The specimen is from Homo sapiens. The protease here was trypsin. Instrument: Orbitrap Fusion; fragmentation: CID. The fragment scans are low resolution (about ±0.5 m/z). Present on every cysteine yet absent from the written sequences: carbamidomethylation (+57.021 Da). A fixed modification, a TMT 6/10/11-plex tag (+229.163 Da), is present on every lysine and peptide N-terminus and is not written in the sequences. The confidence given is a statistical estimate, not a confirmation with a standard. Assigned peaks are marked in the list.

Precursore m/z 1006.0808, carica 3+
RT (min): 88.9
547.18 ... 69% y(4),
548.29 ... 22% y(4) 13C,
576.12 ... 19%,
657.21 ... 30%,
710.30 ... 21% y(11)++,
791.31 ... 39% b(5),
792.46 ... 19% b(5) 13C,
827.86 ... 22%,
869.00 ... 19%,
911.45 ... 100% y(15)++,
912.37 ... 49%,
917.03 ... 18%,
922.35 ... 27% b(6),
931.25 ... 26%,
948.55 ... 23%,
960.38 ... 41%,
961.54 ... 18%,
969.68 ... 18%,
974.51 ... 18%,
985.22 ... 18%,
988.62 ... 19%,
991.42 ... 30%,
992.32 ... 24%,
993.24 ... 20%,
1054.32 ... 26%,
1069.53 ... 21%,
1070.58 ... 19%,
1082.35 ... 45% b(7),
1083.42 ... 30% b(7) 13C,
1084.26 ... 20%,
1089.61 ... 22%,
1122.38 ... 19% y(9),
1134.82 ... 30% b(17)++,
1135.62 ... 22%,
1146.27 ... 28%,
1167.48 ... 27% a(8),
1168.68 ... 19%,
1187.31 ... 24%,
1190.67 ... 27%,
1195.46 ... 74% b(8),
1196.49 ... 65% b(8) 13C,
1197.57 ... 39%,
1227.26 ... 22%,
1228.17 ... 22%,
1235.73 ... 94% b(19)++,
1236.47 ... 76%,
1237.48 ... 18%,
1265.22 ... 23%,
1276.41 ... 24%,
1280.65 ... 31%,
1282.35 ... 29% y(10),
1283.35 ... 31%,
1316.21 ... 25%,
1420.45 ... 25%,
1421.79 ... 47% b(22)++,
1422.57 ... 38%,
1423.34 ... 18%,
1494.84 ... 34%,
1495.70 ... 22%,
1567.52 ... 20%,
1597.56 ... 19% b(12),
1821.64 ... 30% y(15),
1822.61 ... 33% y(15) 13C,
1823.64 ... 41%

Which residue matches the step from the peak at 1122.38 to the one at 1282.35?
That is a gap of 159.97, so it matches cysteine (C) with carbamidomethylation (residue mass 160.03).

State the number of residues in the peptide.
The peptide has 23 residues.

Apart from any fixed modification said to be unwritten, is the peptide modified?
None.

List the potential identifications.
CVSTNMCIPASFHCDEESDCPDR - 0.99